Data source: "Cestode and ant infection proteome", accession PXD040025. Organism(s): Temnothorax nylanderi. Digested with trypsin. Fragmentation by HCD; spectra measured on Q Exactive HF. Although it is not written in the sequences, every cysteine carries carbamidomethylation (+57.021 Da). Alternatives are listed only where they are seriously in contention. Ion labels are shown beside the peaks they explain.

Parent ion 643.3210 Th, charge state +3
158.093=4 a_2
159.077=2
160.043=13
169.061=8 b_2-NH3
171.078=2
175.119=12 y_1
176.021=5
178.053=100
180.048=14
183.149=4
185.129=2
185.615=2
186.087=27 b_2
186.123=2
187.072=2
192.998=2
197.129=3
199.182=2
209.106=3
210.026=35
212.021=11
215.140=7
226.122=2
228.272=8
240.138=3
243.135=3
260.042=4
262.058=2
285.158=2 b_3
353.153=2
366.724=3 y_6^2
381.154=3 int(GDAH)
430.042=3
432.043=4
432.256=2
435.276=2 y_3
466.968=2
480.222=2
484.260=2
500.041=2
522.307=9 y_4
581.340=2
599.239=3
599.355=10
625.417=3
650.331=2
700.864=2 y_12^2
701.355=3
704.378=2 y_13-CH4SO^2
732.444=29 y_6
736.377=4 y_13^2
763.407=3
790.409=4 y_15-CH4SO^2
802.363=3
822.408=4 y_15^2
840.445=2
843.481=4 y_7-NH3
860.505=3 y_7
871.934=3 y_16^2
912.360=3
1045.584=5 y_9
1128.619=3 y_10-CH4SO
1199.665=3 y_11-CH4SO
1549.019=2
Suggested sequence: ANVGDAHAM(ox)GQQPISFLR
P(correct): 0.99
Alternative assignments: nothing close
Modifications: oxidation on M9 | Formula: C82H130N26O26S | Error: +2.1 ppm | Explained intensity: 32% | Protein: alanine transaminase (LOC112461946, A0A6J1QML9) | Position in protein: 132-149 | Precursor neutral mass: 1926.941 Da